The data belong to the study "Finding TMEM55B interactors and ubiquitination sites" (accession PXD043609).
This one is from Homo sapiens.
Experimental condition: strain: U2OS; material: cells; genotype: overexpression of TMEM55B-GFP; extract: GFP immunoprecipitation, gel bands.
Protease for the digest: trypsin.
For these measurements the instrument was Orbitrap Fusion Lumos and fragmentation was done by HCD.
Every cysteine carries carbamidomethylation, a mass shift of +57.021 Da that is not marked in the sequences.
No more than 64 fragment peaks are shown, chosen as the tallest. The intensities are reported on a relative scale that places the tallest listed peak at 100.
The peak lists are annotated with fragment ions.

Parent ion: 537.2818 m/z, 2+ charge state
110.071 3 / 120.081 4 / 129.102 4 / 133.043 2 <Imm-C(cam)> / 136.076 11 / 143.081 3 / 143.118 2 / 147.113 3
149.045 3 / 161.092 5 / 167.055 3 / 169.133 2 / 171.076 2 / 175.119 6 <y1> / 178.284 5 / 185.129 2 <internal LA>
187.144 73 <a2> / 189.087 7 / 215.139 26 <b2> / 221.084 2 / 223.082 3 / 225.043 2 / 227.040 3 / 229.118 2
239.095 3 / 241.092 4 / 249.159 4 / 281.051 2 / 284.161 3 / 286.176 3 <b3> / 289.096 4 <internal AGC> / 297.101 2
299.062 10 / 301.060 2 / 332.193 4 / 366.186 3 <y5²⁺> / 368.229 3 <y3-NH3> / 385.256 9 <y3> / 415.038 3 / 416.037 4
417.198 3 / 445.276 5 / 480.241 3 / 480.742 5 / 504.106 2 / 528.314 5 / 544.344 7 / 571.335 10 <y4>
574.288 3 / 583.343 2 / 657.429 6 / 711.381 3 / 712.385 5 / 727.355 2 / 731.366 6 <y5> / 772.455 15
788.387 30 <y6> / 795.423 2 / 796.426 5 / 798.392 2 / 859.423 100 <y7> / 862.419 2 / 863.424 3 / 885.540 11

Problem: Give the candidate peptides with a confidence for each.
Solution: TLAGCWPLR (firm)

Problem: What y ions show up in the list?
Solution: y1, y3, y4, y5, y6 and y7.

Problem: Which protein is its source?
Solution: Rhomboid domain-containing protein 3 (RHBDD3, Q9Y3P4), residues 204 to 212.

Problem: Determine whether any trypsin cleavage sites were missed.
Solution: No, none.

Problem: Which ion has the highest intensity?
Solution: It is y7 at m/z 859.423: the last 7 residues (AGCWPLR), charge 1+.